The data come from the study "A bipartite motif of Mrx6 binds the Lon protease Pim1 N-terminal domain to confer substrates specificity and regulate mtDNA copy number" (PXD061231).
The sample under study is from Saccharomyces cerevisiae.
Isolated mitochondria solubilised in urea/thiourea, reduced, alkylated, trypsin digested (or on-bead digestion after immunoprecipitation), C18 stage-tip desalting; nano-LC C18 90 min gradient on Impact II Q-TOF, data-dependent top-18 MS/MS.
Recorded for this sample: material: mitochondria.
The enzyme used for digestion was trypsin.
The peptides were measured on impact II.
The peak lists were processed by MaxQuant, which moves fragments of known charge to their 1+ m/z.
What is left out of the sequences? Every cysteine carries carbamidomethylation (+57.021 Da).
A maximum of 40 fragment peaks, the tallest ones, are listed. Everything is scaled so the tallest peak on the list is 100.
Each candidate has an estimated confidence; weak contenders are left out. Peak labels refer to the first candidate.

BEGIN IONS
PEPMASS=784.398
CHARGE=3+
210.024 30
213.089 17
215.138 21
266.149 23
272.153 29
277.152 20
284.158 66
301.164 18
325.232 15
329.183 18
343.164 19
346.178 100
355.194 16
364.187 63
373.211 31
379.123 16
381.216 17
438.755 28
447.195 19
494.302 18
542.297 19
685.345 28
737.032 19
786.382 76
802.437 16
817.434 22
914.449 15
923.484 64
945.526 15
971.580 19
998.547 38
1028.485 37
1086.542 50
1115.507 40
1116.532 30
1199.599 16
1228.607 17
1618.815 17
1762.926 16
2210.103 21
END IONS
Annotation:
- y6-H2O++, 381.216
- y7++, 438.755
- y15+, 1762.926
What it could be:
- AAPDYALTDLIESDPRFESLK [toss-up, 60%]